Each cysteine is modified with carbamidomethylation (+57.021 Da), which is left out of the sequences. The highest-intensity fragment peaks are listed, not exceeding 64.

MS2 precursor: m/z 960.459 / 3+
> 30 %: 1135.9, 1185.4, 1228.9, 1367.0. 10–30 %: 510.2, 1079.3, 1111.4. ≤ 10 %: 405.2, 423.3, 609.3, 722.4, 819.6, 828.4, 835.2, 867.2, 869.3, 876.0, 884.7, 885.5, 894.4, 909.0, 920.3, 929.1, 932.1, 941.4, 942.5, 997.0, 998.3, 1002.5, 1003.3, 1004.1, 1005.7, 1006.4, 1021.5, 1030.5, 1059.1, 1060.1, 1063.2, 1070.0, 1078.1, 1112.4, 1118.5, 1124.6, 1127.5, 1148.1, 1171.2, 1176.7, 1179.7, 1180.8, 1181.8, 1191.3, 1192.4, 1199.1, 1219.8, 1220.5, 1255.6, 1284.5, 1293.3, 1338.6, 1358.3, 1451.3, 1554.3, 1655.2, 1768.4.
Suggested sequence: ATNGDTFLGGEDFDNTLLEFLVSEFK (prob. 0.90)
Molecular formula: C130H191N29O45; Calculated monoisotopic mass: 2878.3549 Da; Share of listed intensity explained: 77%; Observed mass: 2878.355 Da
Interpreted peaks:
- y3, 423.3
- y4, 510.2
- y5, 609.3
- y6, 722.4
- y7, 869.3
- y8, 998.3
- y9, 1111.4
- y18++, 1030.5
- b16++, 828.4
- b17++, 884.7
- b18++, 941.4
- b19++, 1005.7
- b20++, 1079.3
- b21++, 1135.9
- b22++, 1185.4
- b23++, 1228.9
- b25++, 1367.0
- y3-H2O, 405.2
- b17-H2O++, 876.0
- b19-H2O++, 997.0
- b24-H2O++, 1284.5
- y9 13C, 1112.4

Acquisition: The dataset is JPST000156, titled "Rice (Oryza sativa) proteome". The sample was sourced from Oryza sativa. Recorded for this sample: material: undifferentiated cultured cells; extract: tryptic digest. Proteins were digested with trypsin. Acquisition instrument: LTQ Orbitrap. Fragment tolerance: 0.5 m/z.